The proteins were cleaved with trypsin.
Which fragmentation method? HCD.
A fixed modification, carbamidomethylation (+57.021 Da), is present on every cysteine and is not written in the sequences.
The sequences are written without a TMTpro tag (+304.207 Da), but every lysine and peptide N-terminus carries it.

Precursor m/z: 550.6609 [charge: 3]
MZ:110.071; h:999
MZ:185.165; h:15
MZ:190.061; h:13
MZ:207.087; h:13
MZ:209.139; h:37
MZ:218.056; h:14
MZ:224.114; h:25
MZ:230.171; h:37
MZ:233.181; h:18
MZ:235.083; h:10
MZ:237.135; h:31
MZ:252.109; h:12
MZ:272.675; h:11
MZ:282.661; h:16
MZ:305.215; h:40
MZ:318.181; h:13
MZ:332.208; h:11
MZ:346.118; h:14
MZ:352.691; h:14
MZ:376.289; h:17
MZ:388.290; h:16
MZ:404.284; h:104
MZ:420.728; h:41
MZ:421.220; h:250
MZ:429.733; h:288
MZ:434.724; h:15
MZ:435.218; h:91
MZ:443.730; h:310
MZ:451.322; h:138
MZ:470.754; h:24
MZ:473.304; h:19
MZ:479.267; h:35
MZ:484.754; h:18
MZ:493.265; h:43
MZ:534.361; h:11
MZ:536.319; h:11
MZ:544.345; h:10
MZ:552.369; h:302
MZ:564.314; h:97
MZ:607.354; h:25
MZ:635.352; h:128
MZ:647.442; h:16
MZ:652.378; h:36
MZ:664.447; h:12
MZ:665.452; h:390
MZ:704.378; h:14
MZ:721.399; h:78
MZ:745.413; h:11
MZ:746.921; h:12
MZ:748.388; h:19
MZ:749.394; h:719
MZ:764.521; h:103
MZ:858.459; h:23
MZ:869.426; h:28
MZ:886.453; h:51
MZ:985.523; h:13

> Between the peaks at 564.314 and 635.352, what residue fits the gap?
A gap of 71.038 fits alanine (A), residue mass 71.037.

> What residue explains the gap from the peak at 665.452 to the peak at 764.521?
That is a gap of 99.069, so it matches valine (V) (residue mass 99.068).

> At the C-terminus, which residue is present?
Lysine (K)

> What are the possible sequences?
VCANHVITK 0.99

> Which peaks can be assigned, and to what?
y1 451.322; y2 552.369; y3 665.452; y4 764.521; b1 404.284; b2 564.314; b3 635.352; b4 749.394; b5 886.453; b5 2+ 443.730; b6 985.523; b6 2+ 493.265; y2-H2O 534.361; y3-H2O 647.442; b5-NH3 869.426; b5-H2O 2+ 434.724; b5-NH3 2+ 435.218; b6-NH3 2+ 484.754; a1 376.289; a2 536.319; a3 607.354; a4 721.399; a5 858.459; internal-HV-CO 209.139; internal-NH-CO 224.114; internal-HV 237.135; internal-NH 252.109; internal-CAN 346.118; H immonium 110.071; intact tag 305.215

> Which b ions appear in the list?
b1, b2, b3, b4, b5 and b6.

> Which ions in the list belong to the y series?
y1, y2, y3 and y4.

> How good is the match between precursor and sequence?
Theoretical m/z = 550.6599, thus error = +1.7 ppm.